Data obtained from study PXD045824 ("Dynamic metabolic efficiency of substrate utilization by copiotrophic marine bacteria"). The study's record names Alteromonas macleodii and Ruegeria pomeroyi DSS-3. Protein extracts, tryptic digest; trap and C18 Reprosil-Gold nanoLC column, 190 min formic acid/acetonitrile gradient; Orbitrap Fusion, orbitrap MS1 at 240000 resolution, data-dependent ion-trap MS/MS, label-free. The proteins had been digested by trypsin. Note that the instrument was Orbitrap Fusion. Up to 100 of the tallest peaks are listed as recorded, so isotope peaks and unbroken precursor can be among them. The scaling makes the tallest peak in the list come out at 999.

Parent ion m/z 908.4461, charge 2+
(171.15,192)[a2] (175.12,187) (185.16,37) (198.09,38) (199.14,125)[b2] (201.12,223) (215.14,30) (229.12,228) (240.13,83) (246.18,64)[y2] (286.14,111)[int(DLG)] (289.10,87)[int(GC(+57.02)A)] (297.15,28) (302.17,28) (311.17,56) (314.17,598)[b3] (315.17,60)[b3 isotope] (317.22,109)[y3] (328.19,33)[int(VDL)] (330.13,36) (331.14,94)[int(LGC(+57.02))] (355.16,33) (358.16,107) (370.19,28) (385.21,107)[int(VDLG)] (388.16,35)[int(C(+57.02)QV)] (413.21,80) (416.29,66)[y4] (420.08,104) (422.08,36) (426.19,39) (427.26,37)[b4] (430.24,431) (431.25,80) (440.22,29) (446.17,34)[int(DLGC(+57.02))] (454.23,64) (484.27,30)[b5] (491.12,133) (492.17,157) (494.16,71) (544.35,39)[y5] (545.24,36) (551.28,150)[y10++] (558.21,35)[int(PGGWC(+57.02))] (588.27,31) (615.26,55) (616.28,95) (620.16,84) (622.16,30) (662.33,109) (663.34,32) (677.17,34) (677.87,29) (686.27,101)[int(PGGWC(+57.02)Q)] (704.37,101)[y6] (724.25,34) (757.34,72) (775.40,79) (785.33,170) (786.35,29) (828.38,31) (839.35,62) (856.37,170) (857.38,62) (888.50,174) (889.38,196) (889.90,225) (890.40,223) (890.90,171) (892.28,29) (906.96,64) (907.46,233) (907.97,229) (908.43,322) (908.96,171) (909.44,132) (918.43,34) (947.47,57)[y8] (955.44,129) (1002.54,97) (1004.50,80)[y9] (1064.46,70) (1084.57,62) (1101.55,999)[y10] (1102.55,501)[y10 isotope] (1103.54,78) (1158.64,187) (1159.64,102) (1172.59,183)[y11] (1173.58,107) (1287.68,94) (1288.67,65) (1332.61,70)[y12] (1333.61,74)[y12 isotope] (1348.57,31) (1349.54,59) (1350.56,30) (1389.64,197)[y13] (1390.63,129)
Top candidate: VVDLGC(+57.02)APGGWC(+57.02)QVAVK
Certainty: 99%
Molecular formula: C79H126N22O23S2; Explained intensity: 38%; Species: Ruegeria pomeroyi; Order taken from the database: G10-W11, V16-K17